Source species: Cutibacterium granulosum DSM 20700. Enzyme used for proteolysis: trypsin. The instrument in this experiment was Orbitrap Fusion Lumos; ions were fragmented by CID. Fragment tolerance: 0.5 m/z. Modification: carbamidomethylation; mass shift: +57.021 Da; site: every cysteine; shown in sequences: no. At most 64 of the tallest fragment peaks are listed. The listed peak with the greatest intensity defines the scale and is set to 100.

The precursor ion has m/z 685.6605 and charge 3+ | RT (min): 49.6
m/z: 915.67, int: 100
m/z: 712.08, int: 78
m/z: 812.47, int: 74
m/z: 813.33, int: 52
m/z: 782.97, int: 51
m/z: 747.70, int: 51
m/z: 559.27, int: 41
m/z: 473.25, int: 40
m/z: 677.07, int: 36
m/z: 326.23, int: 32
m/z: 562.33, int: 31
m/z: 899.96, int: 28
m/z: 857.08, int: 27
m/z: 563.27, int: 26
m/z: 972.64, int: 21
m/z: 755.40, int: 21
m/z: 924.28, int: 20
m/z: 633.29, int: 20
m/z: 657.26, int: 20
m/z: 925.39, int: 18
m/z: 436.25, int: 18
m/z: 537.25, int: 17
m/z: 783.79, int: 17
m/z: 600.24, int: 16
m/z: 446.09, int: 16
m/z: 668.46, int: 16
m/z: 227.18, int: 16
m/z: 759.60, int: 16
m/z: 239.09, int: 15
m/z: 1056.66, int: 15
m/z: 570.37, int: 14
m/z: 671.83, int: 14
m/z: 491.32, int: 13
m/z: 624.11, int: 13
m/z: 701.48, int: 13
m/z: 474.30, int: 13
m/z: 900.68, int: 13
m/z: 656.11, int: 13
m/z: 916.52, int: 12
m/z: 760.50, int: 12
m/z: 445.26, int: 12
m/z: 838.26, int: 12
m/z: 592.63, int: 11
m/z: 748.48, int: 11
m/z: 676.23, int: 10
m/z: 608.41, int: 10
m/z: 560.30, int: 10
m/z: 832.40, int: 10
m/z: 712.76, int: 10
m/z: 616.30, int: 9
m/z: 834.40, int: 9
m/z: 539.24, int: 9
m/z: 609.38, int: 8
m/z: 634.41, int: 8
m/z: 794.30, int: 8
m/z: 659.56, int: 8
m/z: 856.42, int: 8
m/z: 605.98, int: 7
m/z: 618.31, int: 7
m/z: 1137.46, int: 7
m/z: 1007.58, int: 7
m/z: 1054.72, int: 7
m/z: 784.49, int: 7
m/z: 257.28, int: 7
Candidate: (+42.01)-TLSFAAPDRPHWSDQER (confidence 99%)
Calculated monoisotopic mass: 2053.9606 Da | Mass error: -0.5 ppm | Matched intensity: 38% | Bond coverage: 9 of 16 | Observed mass: 2053.960 Da | Order taken from the database: T1-L2, P7-D8, P10-H11, W12-D14, Q15-R17
What each peak is: 712.08 [y11++]; 812.47 [b14++]; 782.97 [y13++]; 747.70 [y12++]; 473.25 [b4-H2O]; 326.23 [b3-H2O]; 562.33 [b5]; 899.96 [y15++]; 633.29 [b6]; 239.09 [b2-H2O]; 491.32 [b4]; 474.30 [b4-H2O 13C]; 856.42 [y14++]; 605.98 [y9++]; 618.31 [b11++]; 1054.72 [y8]; 257.28 [b2]